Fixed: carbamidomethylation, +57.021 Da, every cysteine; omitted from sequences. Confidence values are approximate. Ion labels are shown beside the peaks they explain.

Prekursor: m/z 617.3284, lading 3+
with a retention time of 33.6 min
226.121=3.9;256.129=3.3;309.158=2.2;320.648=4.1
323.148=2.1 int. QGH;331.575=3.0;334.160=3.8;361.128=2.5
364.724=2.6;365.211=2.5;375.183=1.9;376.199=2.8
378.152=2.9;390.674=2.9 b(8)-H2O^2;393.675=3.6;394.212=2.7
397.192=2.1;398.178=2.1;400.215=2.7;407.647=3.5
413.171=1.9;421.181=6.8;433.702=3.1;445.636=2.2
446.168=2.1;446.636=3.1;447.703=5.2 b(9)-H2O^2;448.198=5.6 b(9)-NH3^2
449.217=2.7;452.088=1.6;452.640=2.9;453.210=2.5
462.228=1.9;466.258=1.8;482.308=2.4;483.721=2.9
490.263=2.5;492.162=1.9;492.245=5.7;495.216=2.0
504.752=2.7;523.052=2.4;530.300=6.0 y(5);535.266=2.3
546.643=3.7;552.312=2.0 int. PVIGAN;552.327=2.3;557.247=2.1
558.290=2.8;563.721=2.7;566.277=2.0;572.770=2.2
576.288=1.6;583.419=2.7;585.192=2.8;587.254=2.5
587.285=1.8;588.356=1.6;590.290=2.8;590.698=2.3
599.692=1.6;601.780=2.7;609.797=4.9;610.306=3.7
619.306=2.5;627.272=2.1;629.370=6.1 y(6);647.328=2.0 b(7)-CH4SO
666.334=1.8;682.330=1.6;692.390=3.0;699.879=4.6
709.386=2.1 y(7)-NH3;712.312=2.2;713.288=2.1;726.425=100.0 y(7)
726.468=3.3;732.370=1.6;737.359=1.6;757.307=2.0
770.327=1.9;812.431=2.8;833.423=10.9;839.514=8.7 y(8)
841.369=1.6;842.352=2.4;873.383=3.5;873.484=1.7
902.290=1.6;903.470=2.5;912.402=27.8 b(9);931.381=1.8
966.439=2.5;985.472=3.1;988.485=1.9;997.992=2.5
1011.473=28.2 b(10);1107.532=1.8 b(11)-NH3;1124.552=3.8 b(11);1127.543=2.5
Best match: AM(ox)QGHAVSNVIPVIGANR (prob. 0.90)
PTMs: oxidation on M2; Molecular formula: C78H132N26O24S; Monoisotopic mass: 1848.9629 Da; Mass error: +0.3 ppm; Share of listed intensity explained: 47%; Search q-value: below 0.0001; Protein's organism: Caulobacter vibrioides; Residues the ladder does not order: A1-N9, I14-R18

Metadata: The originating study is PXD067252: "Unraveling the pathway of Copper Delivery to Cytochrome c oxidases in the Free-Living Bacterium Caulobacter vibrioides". The biological material was derived from Caulobacter vibrioides NA1000. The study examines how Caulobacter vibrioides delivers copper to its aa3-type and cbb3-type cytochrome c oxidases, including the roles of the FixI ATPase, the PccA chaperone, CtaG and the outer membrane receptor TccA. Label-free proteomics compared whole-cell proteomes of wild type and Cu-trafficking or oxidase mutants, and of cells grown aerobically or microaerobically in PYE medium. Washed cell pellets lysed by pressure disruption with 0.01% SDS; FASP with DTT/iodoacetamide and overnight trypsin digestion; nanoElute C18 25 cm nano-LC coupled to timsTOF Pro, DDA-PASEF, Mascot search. Conditions of this sample: strain: NA1000; material: whole cells. Proteins were subjected to digestion with trypsin. The measurements were made on timsTOF Pro.